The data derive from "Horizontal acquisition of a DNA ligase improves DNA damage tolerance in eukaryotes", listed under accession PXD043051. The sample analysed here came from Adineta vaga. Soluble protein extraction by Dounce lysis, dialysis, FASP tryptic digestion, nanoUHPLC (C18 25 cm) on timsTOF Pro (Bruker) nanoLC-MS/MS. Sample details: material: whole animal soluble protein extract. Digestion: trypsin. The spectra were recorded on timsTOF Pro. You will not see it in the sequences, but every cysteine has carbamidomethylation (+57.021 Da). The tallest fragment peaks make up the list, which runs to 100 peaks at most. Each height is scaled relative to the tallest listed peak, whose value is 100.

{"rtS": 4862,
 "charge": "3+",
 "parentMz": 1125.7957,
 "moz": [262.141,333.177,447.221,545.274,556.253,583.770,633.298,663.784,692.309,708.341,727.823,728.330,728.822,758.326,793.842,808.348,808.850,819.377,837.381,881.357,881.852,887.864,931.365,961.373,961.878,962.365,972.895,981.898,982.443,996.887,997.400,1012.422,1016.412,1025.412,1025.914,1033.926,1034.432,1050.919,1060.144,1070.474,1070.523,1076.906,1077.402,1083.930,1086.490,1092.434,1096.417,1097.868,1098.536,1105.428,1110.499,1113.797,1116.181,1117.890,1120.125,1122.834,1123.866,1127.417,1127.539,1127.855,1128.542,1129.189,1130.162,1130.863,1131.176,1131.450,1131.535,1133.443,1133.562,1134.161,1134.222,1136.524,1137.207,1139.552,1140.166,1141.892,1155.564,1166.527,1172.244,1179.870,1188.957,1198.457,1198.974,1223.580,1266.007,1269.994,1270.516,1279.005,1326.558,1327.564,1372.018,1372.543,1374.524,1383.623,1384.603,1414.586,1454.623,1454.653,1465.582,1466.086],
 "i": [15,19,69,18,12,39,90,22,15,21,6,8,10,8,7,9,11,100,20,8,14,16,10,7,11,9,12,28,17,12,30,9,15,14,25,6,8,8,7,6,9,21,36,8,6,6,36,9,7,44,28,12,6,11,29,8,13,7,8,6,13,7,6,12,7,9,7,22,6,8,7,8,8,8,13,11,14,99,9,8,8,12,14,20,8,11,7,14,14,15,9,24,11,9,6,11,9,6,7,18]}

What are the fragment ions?
262.141 (y2 +DK), 333.177 (y3 +A), 447.221 (y4 +N), 633.298 (y5 +W), 819.377 (y6 +W), 982.443 (y7 +Y), 1166.527 (y9 +PS), 583.770 (y9++), 1326.558 (y10 +C), 663.784 (y10++), 881.357 (y14++), 961.373 (y15++ +C), 996.887 (y16++ +A), 1076.906 (y17++ +C), 1133.443 (y18++ +L), 1269.994 (y20++ +CI), 545.274 (b5), 708.341 (b6 +Y), 837.381 (b7 +E), 997.400 (b8 +C), 1110.499 (b9 +I), 1223.580 (b10 +L), 1383.623 (b11 +C), 692.309 (b11++), 1454.653 (b12 +A), 727.823 (b12++), 887.864 (b14++ +CC), 931.365 (b15++ +S), 981.898 (b16++ +T), 1025.412 (b17++ +S), 1105.428 (b18++ +C), 1279.005 (b21++ +PSY), 972.895 (b16-H2O++), 1016.412 (b17-H2O++), 1096.417 (b18-H2O++), 1188.957 (b20-NH3++), 1120.125 (precursor-NH3+++), 728.330 (b12++ iso1), 881.852 (y14++ iso1), 961.878 (y15++ iso1), 1025.914 (b17++ iso1), 1077.402 (y17++ iso1), 1327.564 (y10 iso1)

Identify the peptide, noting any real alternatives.
KLDGMYECILCACCSTSCPSYWWNADK
Confidence: near certain
Other contenders: none

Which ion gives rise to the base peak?
At m/z 819.377 the ion is y6, which denotes the last 6 residues (WWNADK), charge 1+.

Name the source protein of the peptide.
Succinate dehydrogenase [ubiquinone] iron-sulfur subunit, mitochondrial (EDS130_LOCUS6299, A0A813UQQ9, Adineta ricciae), residues 1738 to 1764 (other genes whose proteins hold it: 7).

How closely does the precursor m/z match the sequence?
Error +0.6 ppm vs. calculated m/z 1125.7950.

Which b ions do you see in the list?
b5, b6, b7, b8, b9, b10, b11, b12, b14, b15, b16, b17, b18 and b21.